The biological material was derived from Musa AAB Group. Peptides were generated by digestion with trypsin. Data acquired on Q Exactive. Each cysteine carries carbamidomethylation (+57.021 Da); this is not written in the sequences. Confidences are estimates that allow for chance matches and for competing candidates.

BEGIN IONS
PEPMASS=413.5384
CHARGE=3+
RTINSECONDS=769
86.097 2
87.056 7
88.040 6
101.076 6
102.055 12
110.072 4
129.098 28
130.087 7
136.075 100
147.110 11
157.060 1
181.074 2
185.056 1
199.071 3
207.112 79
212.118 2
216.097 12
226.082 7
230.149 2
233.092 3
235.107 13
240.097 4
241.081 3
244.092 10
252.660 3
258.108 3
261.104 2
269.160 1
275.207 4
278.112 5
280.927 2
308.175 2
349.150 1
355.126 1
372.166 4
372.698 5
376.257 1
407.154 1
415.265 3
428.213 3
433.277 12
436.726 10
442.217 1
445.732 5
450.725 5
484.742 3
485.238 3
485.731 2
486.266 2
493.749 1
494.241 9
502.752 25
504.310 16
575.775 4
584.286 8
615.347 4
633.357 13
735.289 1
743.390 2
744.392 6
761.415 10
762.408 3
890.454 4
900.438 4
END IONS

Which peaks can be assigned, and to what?
147.110 (y1 +K) | 275.207 (y2 +K) | 376.257 (y3 +T) | 433.277 (y4 +G) | 504.310 (y5 +A) | 252.660 (y5 2+) | 633.357 (y6 +E) | 761.415 (y7 +Q) | 890.454 (y8 +E) | 445.732 (y8 2+) | 502.752 (y9 2+ +N) | 584.286 (y10 2+ +Y) | 235.107 (b2 +AY) | 349.150 (b3 +N) | 735.289 (b6 +EQE) | 130.087 (y1-NH3) | 415.265 (y4-H2O) | 615.347 (y6-H2O) | 308.175 (y6-H2O 2+) | 744.392 (y7-NH3) | 372.698 (y7-NH3 2+) | 436.726 (y8-H2O 2+) | 493.749 (y9-H2O 2+) | 494.241 (y9-NH3 2+) | 575.775 (y10-NH3 2+) | 207.112 (a2) | 216.097 (internal-NE-CO) | 226.082 (internal-NE-H2O) | 230.149 (internal-TK) | 240.097 (internal-EQ-H2O) | 244.092 (internal-NE) | 258.108 (internal-EQ) | 278.112 (internal-YN) | 407.154 (internal-YNE) | 87.056 (imm(N)) | 102.055 (imm(E)) | 136.075 (imm(Y))

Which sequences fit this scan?
AYNEQEAGTKK (very high, 99%)